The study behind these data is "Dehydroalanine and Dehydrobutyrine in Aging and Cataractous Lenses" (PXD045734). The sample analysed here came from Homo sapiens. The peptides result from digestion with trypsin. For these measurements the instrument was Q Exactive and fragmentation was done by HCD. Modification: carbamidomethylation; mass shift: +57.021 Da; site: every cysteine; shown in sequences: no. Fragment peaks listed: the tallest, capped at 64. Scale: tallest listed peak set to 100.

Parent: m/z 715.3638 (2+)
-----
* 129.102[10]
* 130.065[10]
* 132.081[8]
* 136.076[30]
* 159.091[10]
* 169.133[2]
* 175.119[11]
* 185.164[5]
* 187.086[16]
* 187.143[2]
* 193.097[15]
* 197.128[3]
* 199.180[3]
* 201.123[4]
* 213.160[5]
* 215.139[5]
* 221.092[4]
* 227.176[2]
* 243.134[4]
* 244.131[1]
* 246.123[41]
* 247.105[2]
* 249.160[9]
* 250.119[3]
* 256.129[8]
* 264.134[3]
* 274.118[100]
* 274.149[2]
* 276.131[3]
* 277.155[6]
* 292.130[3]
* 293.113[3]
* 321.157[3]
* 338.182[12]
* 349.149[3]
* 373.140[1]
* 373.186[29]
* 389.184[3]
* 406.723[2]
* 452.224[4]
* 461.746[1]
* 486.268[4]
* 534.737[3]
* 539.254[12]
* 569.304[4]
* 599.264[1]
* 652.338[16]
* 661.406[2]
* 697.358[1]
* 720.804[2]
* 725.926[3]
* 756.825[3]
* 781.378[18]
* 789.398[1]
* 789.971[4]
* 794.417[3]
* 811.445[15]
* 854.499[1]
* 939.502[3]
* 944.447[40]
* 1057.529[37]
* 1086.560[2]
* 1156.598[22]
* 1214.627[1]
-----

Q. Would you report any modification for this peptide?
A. No modification to report.

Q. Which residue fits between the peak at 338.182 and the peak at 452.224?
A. gap=114.042; residue=asparagine (N); residue mass=114.043

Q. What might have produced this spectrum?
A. SWVLYELSNYR (confidence 99%)

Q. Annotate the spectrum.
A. 136.076 (imm. Y), 159.091 (imm. W), 175.119 (y(1)), 185.164 (int VL-CO), 201.123 (int LS), 213.160 (int VL), 215.139 (int EL-CO), 243.134 (int EL), 246.123 (a(2)), 249.160 (int LY-CO), 274.118 (b(2)), 277.155 (int LY), 293.113 (int YE), 321.157 (y(2)-NH3), 338.182 (y(2)), 373.186 (b(3)), 452.224 (y(3)), 486.268 (b(4)), 539.254 (y(4)), 652.338 (y(5)), 781.378 (y(6)), 944.447 (y(7)), 1057.529 (y(8)), 1156.598 (y(9))

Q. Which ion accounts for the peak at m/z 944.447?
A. m/z 944.447: y(7), the last 7 residues (YELSNYR), charge 1+.

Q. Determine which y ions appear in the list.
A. y1, y2, y3, y4, y5, y6, y7, y8 and y9.

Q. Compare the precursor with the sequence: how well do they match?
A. The deviation from the calculated m/z of 715.3592 is +6.5 ppm.

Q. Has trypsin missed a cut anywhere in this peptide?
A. None were missed.